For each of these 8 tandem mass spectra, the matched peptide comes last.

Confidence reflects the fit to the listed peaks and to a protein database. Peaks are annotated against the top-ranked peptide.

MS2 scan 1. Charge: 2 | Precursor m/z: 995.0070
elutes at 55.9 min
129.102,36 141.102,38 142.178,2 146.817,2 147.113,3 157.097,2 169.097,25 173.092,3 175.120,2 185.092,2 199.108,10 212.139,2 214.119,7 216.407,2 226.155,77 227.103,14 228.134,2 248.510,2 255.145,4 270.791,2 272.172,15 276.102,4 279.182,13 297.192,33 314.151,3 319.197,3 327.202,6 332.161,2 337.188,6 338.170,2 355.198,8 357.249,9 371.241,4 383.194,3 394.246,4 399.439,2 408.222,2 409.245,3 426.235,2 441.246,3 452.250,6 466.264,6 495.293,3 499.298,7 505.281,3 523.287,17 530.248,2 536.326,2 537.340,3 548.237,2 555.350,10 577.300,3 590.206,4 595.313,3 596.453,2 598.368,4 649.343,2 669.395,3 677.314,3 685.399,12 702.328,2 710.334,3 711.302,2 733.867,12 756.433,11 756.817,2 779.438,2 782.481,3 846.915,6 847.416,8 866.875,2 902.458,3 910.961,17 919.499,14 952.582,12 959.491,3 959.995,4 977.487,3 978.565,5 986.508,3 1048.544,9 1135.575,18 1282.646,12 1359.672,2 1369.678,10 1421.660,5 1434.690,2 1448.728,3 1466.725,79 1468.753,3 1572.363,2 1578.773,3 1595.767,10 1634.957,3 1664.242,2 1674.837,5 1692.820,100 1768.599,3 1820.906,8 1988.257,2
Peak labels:
* 175.120 = y1+
* 272.172 = y2+
* 371.241 = y3+
* 499.298 = y4+
* 598.368 = y5+
* 685.399 = y6+
* 756.433 = y7+
* 919.499 = y8+
* 1048.544 = y9+
* 1135.575 = y10+
* 1282.646 = y11+
* 1369.678 = y12+
* 1466.725 = y13+
* 733.867 = y13++
* 1595.767 = y14+
* 1692.820 = y15+
* 846.915 = y15++
* 1820.906 = y16+
* 910.961 = y16++
* 959.491 = y17++
* 169.097 = b2+
* 297.192 = b3+
* 394.246 = b4+
* 523.287 = b5+
* 255.145 = y2-NH3+
* 1448.728 = y13-H2O+
* 279.182 = b3-H2O+
* 505.281 = b5-H2O+
* 141.102 = a2+
* 495.293 = a5+
* 157.097 = internal-PS-CO
* 185.092 = internal-PS
* 199.108 = internal-PE-CO
* 226.155 = internal-PK
* 227.103 = internal-PE
* 228.134 = internal-VQ
* 314.151 = internal-PSF-H2O
* 327.202 = internal-VQV
* 332.161 = internal-PSF
* 337.188 = internal-KPE-H2O
* 355.198 = internal-KPE
* 452.250 = internal-PKPE
* 548.237 = internal-PSFSE
* 711.302 = internal-PSFSEY
* 847.416 = y15++ isotope
* 959.995 = y17++ isotope
Rank 1: APKPEPSFSEYASVQVPR
Reliability: 99%
Elemental formula: C90H137N23O28; Species: Homo sapiens; Neutral mass: 1987.999 Da

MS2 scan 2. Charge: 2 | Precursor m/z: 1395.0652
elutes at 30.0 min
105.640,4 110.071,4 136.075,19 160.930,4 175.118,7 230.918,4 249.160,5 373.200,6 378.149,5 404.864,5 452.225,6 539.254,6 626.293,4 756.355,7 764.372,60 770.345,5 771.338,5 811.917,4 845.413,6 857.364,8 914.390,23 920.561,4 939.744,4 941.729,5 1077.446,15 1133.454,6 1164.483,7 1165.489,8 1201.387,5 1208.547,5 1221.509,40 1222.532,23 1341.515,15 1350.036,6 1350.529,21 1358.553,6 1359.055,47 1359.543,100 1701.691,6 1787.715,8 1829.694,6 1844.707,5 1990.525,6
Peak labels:
* 175.118 = y1+
* 452.225 = y4+
* 539.254 = y5+
* 626.293 = y6+
* 770.345 = y8+
* 857.364 = y9+
* 914.390 = y10+
* 1077.446 = y11+
* 1164.483 = y12+
* 1221.509 = y13+
* 1358.553 = y14+
* 1787.715 = y21+
* 1844.707 = y22+
* 1133.454 = y27++
* 1341.515 = y14-NH3+
* 110.071 = imm H
* 136.075 = imm Y
* 1165.489 = y12+ isotope
Rank 1: [Acetyl]-SSYGSGGGSYGSGGGGGGHGSYGSGSSSGGYR
Reliability: 90%
Elemental formula: C112H157N37O48; Species: Homo sapiens; Neutral mass: 2788.116 Da

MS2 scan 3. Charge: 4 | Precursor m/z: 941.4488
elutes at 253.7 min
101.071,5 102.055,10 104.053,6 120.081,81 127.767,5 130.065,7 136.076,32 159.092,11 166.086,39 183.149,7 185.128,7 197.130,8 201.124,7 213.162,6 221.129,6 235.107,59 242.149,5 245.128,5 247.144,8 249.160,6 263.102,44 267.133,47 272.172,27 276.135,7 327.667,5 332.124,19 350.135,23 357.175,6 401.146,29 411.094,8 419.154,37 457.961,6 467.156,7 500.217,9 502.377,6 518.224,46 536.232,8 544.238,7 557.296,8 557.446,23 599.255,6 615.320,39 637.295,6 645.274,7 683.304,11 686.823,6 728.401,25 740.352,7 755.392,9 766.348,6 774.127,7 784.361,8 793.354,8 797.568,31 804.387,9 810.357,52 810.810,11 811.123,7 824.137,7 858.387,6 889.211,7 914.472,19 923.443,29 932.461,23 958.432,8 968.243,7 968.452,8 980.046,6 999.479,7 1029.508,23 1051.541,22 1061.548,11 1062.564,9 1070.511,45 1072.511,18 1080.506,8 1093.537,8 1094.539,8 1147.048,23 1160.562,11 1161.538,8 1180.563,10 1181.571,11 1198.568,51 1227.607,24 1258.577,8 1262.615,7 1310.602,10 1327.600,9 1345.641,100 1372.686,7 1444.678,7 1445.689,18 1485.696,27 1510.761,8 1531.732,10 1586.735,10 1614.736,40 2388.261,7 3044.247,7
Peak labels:
* 166.086 = y1+
* 267.133 = y2+
* 810.357 = y6+
* 923.443 = y7+
* 1070.511 = y8+
* 1198.568 = y9+
* 1345.641 = y10+
* 1531.732 = y12+
* 999.479 = b16++
* 1180.563 = y9-H2O+
* 332.124 = internal-DFS-H2O
* 350.135 = internal-DFS
* 544.238 = internal-REEE
* 101.071 = imm Q
* 102.055 = imm E
* 104.053 = imm M
* 120.081 = imm F
* 136.076 = imm Y
* 1181.571 = y9-H2O+ isotope
Rank 1: HQIYRMMC[Carbamidomethyl]AKGYSKKDFSSVFQFLREEETF
Reliability: 90%
Elemental formula: C169H252N44O48S3; Species: Homo sapiens; Neutral mass: 3761.766 Da

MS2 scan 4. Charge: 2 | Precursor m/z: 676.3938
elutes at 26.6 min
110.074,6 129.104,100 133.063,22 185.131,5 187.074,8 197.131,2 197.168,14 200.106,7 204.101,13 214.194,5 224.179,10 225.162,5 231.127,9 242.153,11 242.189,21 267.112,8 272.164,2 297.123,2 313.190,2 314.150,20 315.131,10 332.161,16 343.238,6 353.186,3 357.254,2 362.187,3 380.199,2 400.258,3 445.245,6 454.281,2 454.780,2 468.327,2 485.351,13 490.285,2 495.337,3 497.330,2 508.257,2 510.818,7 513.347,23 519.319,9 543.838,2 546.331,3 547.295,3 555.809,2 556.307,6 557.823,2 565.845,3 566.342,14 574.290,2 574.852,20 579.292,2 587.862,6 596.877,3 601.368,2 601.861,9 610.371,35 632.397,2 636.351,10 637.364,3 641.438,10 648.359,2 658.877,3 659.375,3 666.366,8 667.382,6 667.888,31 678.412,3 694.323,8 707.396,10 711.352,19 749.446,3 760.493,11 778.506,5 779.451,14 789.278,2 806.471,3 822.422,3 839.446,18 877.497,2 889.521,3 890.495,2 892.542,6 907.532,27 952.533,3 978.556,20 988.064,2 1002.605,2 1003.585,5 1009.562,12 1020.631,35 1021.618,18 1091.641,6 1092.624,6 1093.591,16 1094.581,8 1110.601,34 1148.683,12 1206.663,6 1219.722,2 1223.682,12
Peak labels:
* 133.063 = y1+
* 204.101 = y2+
* 332.161 = y3+
* 445.245 = y4+
* 574.290 = y5+
* 711.352 = y6+
* 839.446 = y7+
* 952.533 = y8+
* 1009.562 = y9+
* 1110.601 = y10+
* 555.809 = y10++
* 1223.682 = y11+
* 242.189 = b2+
* 343.238 = b3+
* 400.258 = b4+
* 513.347 = b5+
* 641.438 = b6+
* 778.506 = b7+
* 907.532 = b8+
* 454.281 = b8++
* 1020.631 = b9+
* 510.818 = b9++
* 1148.683 = b10+
* 574.852 = b10++
* 1219.722 = b11+
* 610.371 = b11++
* 187.074 = y2-NH3+
* 314.150 = y3-H2O+
* 315.131 = y3-NH3+
* 694.323 = y6-NH3+
* 822.422 = y7-NH3+
* 1093.591 = y10-NH3+
* 547.295 = y10-NH3++
* 1206.663 = y11-NH3+
* 224.179 = b2-H2O+
* 225.162 = b2-NH3+
* 495.337 = b5-H2O+
* 760.493 = b7-H2O+
* 889.521 = b8-H2O+
* 1002.605 = b9-H2O+
* 565.845 = b10-H2O++
* 566.342 = b10-NH3++
* 601.368 = b11-H2O++
* 601.861 = b11-NH3++
* 214.194 = a2+
* 485.351 = a5+
* 667.382 = precursor-H2O++
* 667.888 = precursor-NH3++
* 200.106 = internal-QA
* 242.153 = internal-LQ
* 267.112 = internal-HE
* 272.164 = internal-LTG
* 313.190 = internal-LQA
* 362.187 = internal-HEL-H2O
* 380.199 = internal-HEL
* 508.257 = internal-HELQ
* 110.074 = imm H
* 454.780 = b8++ isotope
Rank 1: KLTGIKHELQAN
Reliability: 99%
Elemental formula: C59H102N18O18; Species: Homo sapiens; Neutral mass: 1350.773 Da

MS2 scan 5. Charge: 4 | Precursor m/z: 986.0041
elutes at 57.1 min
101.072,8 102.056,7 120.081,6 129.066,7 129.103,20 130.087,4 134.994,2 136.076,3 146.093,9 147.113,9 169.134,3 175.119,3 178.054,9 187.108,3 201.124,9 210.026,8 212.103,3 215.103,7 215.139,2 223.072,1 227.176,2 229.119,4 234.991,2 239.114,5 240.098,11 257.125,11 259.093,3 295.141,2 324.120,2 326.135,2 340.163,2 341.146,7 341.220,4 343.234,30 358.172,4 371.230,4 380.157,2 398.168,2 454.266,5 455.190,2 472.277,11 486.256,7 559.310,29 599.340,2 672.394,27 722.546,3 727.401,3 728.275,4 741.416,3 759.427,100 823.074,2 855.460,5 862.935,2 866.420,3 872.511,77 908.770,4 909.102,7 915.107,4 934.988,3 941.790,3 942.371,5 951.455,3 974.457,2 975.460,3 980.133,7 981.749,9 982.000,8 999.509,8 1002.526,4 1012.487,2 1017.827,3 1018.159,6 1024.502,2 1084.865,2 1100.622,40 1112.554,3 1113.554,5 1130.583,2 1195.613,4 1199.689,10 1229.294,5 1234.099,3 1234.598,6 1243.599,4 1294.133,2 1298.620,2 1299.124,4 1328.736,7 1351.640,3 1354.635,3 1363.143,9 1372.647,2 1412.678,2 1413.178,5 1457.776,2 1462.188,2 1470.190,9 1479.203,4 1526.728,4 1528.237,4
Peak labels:
* 147.113 = y1+
* 343.234 = y3+
* 472.277 = y4+
* 559.310 = y5+
* 672.394 = y6+
* 759.427 = y7+
* 872.511 = y8+
* 1100.622 = y10+
* 1199.689 = y11+
* 1328.736 = y12+
* 1457.776 = y13+
* 129.103 = y1-H2O+
* 130.087 = y1-NH3+
* 454.266 = y4-H2O+
* 741.416 = y7-H2O+
* 934.988 = b14-NH3++
* 999.509 = b15-NH3++
* 1234.099 = b19-NH3++
* 1298.620 = b20-NH3++
* 1363.143 = b21-NH3++
* 1412.678 = b22-NH3++
* 1470.190 = b23-NH3++
* 1526.728 = b24-NH3++
* 981.749 = precursor-NH3++++
* 187.108 = internal-VD-CO
* 201.124 = internal-LS
* 215.103 = internal-VD
* 227.176 = internal-IL
* 229.119 = internal-DL
* 257.125 = internal-QQ
* 259.093 = internal-EE
* 341.146 = internal-PEN
* 371.230 = internal-KLE
* 486.256 = internal-KLED
* 728.275 = internal-PENEEE
* 101.072 = imm Q
* 102.056 = imm E
* 120.081 = imm F
* 982.000 = precursor-NH3++++ isotope
* 1234.598 = b19-NH3++ isotope
* 1299.124 = b20-NH3++ isotope
* 1413.178 = b22-NH3++ isotope
Rank 1: [Acetyl]-LC[Carbamidomethyl]RKLEDLQQFQKREPENEEEVDILSLSEPVK
Reliability: 90%
Elemental formula: C170H278N46O59S; Species: Homo sapiens; Neutral mass: 3939.987 Da

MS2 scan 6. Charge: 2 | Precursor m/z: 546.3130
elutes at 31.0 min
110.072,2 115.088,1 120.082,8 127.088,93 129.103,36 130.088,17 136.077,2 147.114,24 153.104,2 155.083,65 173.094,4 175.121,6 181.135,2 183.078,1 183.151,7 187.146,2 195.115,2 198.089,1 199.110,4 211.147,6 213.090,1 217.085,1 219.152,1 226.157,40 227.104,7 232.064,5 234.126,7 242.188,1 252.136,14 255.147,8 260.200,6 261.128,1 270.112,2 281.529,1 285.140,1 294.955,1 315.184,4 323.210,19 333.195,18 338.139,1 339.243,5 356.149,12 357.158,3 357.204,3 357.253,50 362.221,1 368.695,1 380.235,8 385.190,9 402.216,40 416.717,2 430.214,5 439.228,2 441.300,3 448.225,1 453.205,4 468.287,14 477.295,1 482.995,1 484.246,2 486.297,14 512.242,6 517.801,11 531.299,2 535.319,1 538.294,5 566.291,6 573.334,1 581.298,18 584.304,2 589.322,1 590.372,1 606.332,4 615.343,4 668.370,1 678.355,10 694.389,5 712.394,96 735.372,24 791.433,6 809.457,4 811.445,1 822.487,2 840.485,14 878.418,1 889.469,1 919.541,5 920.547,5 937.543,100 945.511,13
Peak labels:
* 147.114 = y1+
* 260.200 = y2+
* 357.253 = y3+
* 486.297 = y4+
* 615.343 = y5+
* 712.394 = y6+
* 840.485 = y7+
* 937.543 = y8+
* 517.801 = y9++
* 155.083 = b2+
* 252.136 = b3+
* 380.235 = b4+
* 606.332 = b6+
* 735.372 = b7+
* 416.717 = b8++
* 945.511 = b9+
* 129.103 = y1-H2O+
* 130.088 = y1-NH3+
* 242.188 = y2-H2O+
* 339.243 = y3-H2O+
* 468.287 = y4-H2O+
* 694.389 = y6-H2O+
* 822.487 = y7-H2O+
* 919.541 = y8-H2O+
* 234.126 = b3-H2O+
* 362.221 = b4-H2O+
* 127.088 = a2+
* 183.151 = internal-PL-CO
* 195.115 = internal-PP
* 199.110 = internal-PE-CO
* 211.147 = internal-PL
* 226.157 = internal-PK
* 227.104 = internal-PE
* 323.210 = internal-PPK
* 338.139 = internal-PEE-H2O
* 356.149 = internal-PEE
* 453.205 = internal-PEEP
* 484.246 = internal-KPEE
* 566.291 = internal-PEEPL
* 581.298 = internal-PKPEE
* 678.355 = internal-PPKPEE
* 920.547 = y8-H2O+ isotope
Rank 1: GPPKPEEPLK
Reliability: 99%
Elemental formula: C50H82N12O15; Species: Homo sapiens; Neutral mass: 1090.611 Da

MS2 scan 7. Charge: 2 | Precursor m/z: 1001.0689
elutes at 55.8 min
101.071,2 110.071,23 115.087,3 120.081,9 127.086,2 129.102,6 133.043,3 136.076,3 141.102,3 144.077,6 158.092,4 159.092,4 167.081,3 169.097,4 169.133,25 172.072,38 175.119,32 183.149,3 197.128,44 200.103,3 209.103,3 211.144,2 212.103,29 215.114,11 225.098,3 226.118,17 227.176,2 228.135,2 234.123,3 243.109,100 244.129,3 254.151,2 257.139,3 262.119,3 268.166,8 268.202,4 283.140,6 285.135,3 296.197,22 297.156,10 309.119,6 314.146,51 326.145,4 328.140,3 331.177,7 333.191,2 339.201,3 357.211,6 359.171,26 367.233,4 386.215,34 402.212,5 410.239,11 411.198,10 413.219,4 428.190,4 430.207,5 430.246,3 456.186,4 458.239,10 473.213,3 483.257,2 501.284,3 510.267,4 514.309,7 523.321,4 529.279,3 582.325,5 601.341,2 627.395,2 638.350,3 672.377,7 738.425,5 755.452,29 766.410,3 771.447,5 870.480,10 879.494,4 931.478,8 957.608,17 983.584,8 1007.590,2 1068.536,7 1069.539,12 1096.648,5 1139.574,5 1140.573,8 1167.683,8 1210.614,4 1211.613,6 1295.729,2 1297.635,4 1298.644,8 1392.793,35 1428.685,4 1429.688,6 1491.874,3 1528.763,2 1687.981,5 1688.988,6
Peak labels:
* 175.119 = y1+
* 386.215 = y4+
* 514.309 = y5+
* 627.395 = y6+
* 755.452 = y7+
* 870.480 = y8+
* 1096.648 = y10+
* 1167.683 = y11+
* 1392.793 = y13+
* 1491.874 = y14+
* 1687.981 = y16+
* 172.072 = b2+
* 243.109 = b3+
* 314.146 = b4+
* 411.198 = b5+
* 510.267 = b6+
* 158.092 = y1-NH3+
* 738.425 = y7-NH3+
* 225.098 = b3-H2O+
* 144.077 = a2+
* 215.114 = a3+
* 141.102 = internal-AP-CO
* 169.097 = internal-AP
* 169.133 = internal-PV-CO
* 197.128 = internal-PV
* 200.103 = internal-QA
* 212.103 = internal-PGG
* 226.118 = internal-PQ
* 227.176 = internal-LI
* 268.166 = internal-APV
* 296.197 = internal-PVV
* 297.156 = internal-PQA
* 339.201 = internal-AAPV
* 367.233 = internal-APVV
* 410.239 = internal-PQAL
* 523.321 = internal-PQALI
* 638.350 = internal-PQALID
* 101.071 = imm Q
* 1688.988 = y16+ isotope
Rank 1: [Carbamyl]-GAAAPVVPQALIDQLKPGGR
Reliability: 99%
Elemental formula: C88H149N27O26; Species: Homo sapiens; Neutral mass: 2000.123 Da

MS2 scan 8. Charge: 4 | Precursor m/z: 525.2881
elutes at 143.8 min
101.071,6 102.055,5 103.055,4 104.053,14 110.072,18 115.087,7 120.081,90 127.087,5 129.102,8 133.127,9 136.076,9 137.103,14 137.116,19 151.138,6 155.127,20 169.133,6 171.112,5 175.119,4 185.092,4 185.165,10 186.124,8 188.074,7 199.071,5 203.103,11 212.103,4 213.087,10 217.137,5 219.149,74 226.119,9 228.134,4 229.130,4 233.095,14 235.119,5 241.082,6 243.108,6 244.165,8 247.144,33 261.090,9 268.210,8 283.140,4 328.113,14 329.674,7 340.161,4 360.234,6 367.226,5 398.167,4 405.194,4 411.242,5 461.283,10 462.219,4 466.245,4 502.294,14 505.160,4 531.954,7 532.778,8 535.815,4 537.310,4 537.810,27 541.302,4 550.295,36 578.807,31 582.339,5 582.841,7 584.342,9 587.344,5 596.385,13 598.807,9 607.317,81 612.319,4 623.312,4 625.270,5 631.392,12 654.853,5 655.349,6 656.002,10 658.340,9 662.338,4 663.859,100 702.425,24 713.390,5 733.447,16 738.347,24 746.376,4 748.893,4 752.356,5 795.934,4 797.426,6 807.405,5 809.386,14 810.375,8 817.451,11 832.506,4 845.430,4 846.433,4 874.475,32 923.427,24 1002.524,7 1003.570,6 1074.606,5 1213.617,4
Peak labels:
* 360.234 = y3+
* 461.283 = y4+
* 631.392 = y6+
* 702.425 = y7+
* 817.451 = y8+
* 874.475 = y9+
* 1002.524 = y10+
* 550.295 = y11++
* 578.807 = y12++
* 1213.617 = y13+
* 607.317 = y13++
* 663.859 = y14++
* 713.390 = y15++
* 226.119 = b2+
* 129.102 = y1-H2O+
* 598.807 = y13-NH3++
* 654.853 = y14-H2O++
* 655.349 = y14-NH3++
* 101.071 = a1+
* 171.112 = internal-IG
* 185.092 = internal-PS
* 212.103 = internal-GGP
* 219.149 = internal-FV-CO
* 228.134 = internal-IGG
* 247.144 = internal-FV
* 283.140 = internal-GPQ
* 340.161 = internal-GGPQ
* 398.167 = internal-PQGD
* 120.081 = imm F
Rank 1: QPSGRFVIGGPQGDAGLTGRK
Reliability: 90%
Elemental formula: C90H148N30O28; Species: Homo sapiens; Neutral mass: 2097.123 Da

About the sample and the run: Species: Homo sapiens. The data were collected using HCD fragmentation.